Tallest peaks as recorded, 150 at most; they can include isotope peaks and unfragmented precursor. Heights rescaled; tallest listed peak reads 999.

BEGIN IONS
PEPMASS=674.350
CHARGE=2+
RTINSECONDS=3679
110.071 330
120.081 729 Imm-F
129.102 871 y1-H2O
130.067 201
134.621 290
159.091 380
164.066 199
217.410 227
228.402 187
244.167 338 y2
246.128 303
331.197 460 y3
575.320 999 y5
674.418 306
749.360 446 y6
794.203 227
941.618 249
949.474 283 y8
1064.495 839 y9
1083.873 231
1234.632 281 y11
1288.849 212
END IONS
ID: LGLDSLC[Propionamide]PFSPK
Certainty: 90%
Calculated monoisotopic mass: 1346.6904 Da
Intensity explained: 61%
Cleavages seen: 7 of 11
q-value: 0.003
Source protein: Formimidoyltransferase-cyclodeaminase (FTCD, O95954)
Measured neutral mass: 1346.685 Da
Order not shown by the fragments: G2-L3, S5-L6, P8-F9, P11-K12

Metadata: Material from Homo sapiens was analysed. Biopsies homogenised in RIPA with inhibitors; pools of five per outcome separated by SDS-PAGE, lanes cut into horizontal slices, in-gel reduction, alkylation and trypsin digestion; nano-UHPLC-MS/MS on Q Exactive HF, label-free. The peptides result from digestion with trypsin. Instrument | Q Exactive HF.